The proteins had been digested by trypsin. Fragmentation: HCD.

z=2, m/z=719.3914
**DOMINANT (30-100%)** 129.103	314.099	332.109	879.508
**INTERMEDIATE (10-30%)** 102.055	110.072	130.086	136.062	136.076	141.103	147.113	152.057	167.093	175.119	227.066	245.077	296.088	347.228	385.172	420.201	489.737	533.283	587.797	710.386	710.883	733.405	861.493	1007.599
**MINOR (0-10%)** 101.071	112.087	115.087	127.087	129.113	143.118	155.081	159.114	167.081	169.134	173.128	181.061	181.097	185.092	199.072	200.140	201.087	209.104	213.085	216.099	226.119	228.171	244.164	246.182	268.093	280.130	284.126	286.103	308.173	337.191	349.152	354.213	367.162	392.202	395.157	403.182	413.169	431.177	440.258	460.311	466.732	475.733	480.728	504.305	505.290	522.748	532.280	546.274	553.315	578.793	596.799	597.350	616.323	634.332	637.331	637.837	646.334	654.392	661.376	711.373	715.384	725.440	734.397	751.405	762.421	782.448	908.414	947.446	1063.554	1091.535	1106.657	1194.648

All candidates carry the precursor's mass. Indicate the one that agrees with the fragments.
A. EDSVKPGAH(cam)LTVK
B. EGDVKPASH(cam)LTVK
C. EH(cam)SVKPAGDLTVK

Option A, EDSVKPGAH(cam)LTVK. A count of matched b and y ions gives 21 for A, 10 for B and 9 for C.

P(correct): 0.90
Annotation:
147.11 → y1+
246.18 → y2+
347.23 → y3+
460.31 → y4+
654.39 → y5+
725.44 → y6+
782.45 → y7+
879.51 → y8+
440.26 → y8++
1007.60 → y9+
504.31 → y9++
1106.66 → y10+
597.35 → y11++
245.08 → b2+
332.11 → b3+
431.18 → b4+
489.74 → b9++
1091.54 → b10+
546.27 → b10++
596.80 → b11++
646.33 → b12++
129.10 → y1-H2O+
130.09 → y1-NH3+
228.17 → y2-H2O+
354.21 → y6-H2O++
861.49 → y8-H2O+
227.07 → b2-H2O+
314.10 → b3-H2O+
413.17 → b4-H2O+
480.73 → b9-H2O++
587.80 → b11-H2O++
637.33 → b12-H2O++
102.06 → a1+
403.18 → a4+
1063.55 → a10+
710.39 → prec-H2O++
710.88 → prec-NH3++
127.09 → int. PG-CO
155.08 → int. PG
226.12 → int. PGA
308.17 → int. H(cam)L
420.20 → int. PGAH(cam)
533.28 → int. PGAH(cam)L
634.33 → int. PGAH(cam)LT
110.07 → imm. H
637.84 → b12-H2O++ M+1